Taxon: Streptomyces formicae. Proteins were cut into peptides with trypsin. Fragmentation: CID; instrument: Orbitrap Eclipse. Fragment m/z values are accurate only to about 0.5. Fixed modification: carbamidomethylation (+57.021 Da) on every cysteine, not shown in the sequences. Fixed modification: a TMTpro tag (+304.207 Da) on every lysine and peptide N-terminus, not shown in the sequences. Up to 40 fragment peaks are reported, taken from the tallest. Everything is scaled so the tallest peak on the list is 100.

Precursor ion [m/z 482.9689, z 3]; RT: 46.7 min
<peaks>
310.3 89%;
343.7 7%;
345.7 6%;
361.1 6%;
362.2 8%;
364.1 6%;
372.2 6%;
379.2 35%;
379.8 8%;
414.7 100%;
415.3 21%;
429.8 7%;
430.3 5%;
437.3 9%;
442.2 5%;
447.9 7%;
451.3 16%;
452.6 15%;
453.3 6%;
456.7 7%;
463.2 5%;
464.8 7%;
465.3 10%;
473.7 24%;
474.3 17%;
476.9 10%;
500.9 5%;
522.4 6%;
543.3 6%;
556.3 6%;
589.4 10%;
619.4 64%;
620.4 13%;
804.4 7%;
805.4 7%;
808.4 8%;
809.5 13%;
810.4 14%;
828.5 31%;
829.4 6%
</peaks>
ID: AAAAPAAPAK 0.99
Modifications: only the fixed ones
Calculated monoisotopic mass: 1445.8851 Da
Bonds covered: 8 of 9
Precursor neutral mass: 1445.885 Da
Order not shown by the fragments: A1-A2
Fragment assignments:
mz,ion
414.7,b7^2
310.3,y3^2
619.4,y3
379.2,b6^2
828.5,b7
451.3,y1
810.4,b7-H2O
620.4,y3+i
589.4,b4
476.9,p-H2O^3
465.3,y7^2
429.8,y6^2
343.7,b5^2
829.4,b7+i
345.7,y4^2
522.4,y2
500.9,y8^2
463.2,b8^2